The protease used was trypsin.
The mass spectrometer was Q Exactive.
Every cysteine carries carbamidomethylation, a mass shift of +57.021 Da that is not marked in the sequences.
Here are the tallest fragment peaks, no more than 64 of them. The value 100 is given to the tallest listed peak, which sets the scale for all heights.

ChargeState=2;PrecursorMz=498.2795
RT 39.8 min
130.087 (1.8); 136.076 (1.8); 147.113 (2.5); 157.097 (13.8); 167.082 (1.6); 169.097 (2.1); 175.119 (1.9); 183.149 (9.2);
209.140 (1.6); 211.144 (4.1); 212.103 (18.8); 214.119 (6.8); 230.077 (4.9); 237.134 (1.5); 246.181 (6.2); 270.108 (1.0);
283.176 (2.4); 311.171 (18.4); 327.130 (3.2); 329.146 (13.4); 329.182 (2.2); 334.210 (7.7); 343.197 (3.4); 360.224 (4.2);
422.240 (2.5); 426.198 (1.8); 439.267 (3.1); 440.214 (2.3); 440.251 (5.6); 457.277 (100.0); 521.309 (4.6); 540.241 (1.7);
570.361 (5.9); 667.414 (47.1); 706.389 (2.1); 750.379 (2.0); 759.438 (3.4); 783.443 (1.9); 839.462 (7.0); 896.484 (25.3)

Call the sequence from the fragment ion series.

The neutral mass of the precursor (m/z 498.2795, 2+) is 994.544 Da.

y ions: C-terminus first, starting mass water plus a proton (19.018):
y1 147.113: +128.095 = K
y2 246.181: +99.068 = V
y3 360.224: +114.043 = N
y4 457.277: +97.053 = P
y5 570.361: +113.084 = L/I
y6 667.414: +97.053 = P
y8 839.462: +172.048 = possibly D + G
y9 896.484: +57.022 = G
MH+ minus the last y ion: 99.07 = V

With a proton (1.007) as the starting point, the b ladder from the N-terminus reads:
b? 157.097: +156.090 = possibly R, or G + V
b? 214.119: +57.022 = G
b? 329.146: +115.027 = D
b? 426.198: +97.052 = P
b? 750.379: +324.181 = a gap, left open
Remainder from the last b ion to MH+ minus water: 227.16 = possibly K + V

With a calculated mass of 994.545 Da, VGGDPIPNVK is the matched peptide. The masses do not tell L from I, so that choice is not read from the ladders.

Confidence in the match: 99%
Peak annotations: y4 457.277; y6 667.414; y9 896.484; internal PN 212.103; internal PNV 311.171; b2 157.097; b4 329.146; internal PI-CO 183.149; y6 2+ 334.210; y8 839.462; b3 214.119; y2 246.181; y5 570.361; y4-NH3 440.251; internal GGD 230.077; internal PIPNV 521.309; y3 360.224; internal PI 211.144; y3-NH3 343.197; internal GGDP 327.130; y4-H2O 439.267; y1 147.113; internal PIPN 422.240; b8 750.379; y1-NH3 130.087; b5 426.198; internal GDP 270.108